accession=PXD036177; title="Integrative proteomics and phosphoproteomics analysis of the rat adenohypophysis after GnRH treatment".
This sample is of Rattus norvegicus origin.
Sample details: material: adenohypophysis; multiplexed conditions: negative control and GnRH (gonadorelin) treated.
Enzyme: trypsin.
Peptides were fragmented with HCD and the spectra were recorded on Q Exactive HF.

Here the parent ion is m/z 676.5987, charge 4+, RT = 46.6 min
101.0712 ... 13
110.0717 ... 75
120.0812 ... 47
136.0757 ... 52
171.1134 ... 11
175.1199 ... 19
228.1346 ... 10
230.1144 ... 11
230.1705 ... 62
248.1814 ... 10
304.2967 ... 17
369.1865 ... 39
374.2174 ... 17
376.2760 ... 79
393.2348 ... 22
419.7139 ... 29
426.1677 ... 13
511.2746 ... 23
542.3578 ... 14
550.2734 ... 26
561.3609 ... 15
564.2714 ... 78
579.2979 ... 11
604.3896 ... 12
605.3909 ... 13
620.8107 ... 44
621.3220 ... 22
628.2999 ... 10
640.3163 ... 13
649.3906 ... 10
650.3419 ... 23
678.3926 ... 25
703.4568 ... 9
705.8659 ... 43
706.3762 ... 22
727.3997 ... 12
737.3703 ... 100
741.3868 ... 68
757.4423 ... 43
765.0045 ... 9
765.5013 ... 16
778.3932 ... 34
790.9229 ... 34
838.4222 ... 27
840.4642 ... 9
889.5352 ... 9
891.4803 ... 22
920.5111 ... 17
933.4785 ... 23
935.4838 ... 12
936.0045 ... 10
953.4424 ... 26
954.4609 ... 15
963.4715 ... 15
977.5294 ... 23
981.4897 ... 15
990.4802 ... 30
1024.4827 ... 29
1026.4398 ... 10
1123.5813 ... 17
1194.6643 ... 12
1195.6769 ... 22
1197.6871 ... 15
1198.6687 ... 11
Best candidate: [TMT6plex]-DEVTC[Carbamidomethyl]VGHIIGAVVADTPEHAQR (very strong, 99%)
Molecular formula: C112[13C]4H188N33[15N]O38S; Monoisotopic mass: 2702.3649 Da; Share of listed intensity explained: 51%; Protein: Xanthine dehydrogenase/oxidase (Xdh, P22985); Observed mass: 2702.366 Da; Order taken from the database: D1-C5, V6-G7, I10-G11, A21-Q22
Matched peaks: 175.1199 y1; 374.2174 y3; 511.2746 y4; 640.3163 y5; 737.3703 y6; 369.1865 y6^2; 838.4222 y7; 419.7139 y7^2; 953.4424 y8; 1024.4827 y9; 935.4838 y18^2; 990.4802 b7; 564.2714 b8^2; 620.8107 b9^2; 705.8659 b11^2; 741.3868 b12^2; 790.9229 b13^2; 840.4642 b14^2; 933.4785 b16^2; 171.1134 internal-IG; 228.1346 internal-GAV; 101.0712 imm. Q; 110.0717 imm. H; 230.1705 cleaved tag
Likely also present: [TMT6plex]-ADYAQLLEDM[Oxidation]QNAFR, 3+, precursor 677.33. Ions: 579.2979 b3; 778.3932 b5; 891.4803 b6; 1026.4398 y8